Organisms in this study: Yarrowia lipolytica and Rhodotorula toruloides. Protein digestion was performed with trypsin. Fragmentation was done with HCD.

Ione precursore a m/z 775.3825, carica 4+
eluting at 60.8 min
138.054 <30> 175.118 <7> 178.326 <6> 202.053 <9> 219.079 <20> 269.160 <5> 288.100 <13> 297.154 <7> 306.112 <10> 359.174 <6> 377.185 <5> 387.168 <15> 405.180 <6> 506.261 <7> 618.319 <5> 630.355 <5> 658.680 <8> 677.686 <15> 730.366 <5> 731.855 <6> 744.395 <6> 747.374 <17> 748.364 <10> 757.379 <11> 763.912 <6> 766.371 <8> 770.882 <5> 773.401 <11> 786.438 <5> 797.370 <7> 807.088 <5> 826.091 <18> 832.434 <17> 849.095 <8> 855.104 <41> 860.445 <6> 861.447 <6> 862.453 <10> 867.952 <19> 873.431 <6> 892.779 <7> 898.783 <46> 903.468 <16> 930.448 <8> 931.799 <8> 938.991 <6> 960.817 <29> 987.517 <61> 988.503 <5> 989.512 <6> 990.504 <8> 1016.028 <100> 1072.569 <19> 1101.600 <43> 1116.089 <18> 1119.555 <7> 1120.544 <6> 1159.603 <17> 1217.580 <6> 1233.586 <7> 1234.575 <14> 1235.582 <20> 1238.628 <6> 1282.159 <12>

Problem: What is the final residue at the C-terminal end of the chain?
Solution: That is arginine (R).

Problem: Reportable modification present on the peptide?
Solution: Yes (oxidation on M2).

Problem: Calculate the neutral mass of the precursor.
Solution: That works out to 3097.501 Da: (m/z − 1.00728) × 4.

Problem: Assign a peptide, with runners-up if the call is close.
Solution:
1. AM(+15.99)SVMSGTSSLGPAAAHGRPDPFAGVTSPGLR | very high, 99%

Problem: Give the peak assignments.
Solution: 175.118: y1; 630.355: y6; 786.438: y8; 1101.600: y11; 763.912: y15++; 832.434: y16++; 867.952: y17++; 903.468: y18++; 938.991: y19++; 987.517: y20++; 658.680: y20+++; 1016.028: y21++; 677.686: y21+++; 1072.569: y22++; 1116.089: y23++; 744.395: y23+++; 1159.603: y24++; 773.401: y24+++; 807.088: y25+++; 1238.628: y26++; 826.091: y26+++; 1282.159: y27++; 855.104: y27+++; 898.783: y28+++; 931.799: y29+++; 960.817: y30+++; 219.079: b2; 306.112: b3; 405.180: b4; 288.100: b3-H2O; 387.168: b4-H2O; 377.185: a4; 770.882: precursor-H2O++++; 297.154: internal GPAA

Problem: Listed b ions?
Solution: b2, b3 and b4.

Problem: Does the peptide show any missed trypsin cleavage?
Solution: No site was missed.

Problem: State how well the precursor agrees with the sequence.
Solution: Expected m/z 775.3841; deviation -2.1 ppm.